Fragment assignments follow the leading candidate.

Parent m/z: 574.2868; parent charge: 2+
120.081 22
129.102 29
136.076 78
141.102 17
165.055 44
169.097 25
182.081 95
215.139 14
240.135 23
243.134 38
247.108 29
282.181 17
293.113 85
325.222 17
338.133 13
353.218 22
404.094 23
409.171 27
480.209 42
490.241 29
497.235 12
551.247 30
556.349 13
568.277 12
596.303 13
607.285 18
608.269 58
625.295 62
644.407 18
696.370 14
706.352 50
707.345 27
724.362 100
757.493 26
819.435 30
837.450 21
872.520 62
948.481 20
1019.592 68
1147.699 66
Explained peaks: 724.362 -> b8, 182.081 -> y1, 293.113 -> y2-H2O, 136.076 -> imm. Y, 625.295 -> b7, 608.269 -> b7-NH3, 706.352 -> b8-H2O, 480.209 -> b5-NH3, 243.134 -> int(LE), 819.435 -> b9-H2O, 551.247 -> b6-NH3, 409.171 -> b4-NH3, 837.450 -> b9, 948.481 -> b10-H2O, 607.285 -> b7-H2O, 696.370 -> a8, 215.139 -> int(LE-CO), 338.133 -> b3-NH3, 497.235 -> b5, 568.277 -> b6
Hits: {"QPEAAAGVLEY": 0.99}
Modified residues: none; Elemental formula: C51H78N12O18; Error: +2.9 ppm; Intensity explained: 58%; Backbone bonds with an ion: 6 of 10; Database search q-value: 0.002; Source protein: Serine/threonine-protein kinase mTOR (MTOR, P42345); Position in protein: 1425-1435; Taxon: Homo sapiens; Residues the ladder does not order: Q1-A5

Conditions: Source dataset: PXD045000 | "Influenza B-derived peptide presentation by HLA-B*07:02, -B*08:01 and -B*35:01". Source species: Homo sapiens. Sample details: strain: C1R.B*35:01; material: B-lymphoblastoid cells; genotype: transfected with HLA-B*35:01; treatment: uninfected; extract: HLA class I peptides immunopurified with W6/32 antibody; fraction: pool 7. The peptides went into the measurement without being digested by a protease. MS instrument: Q Exactive.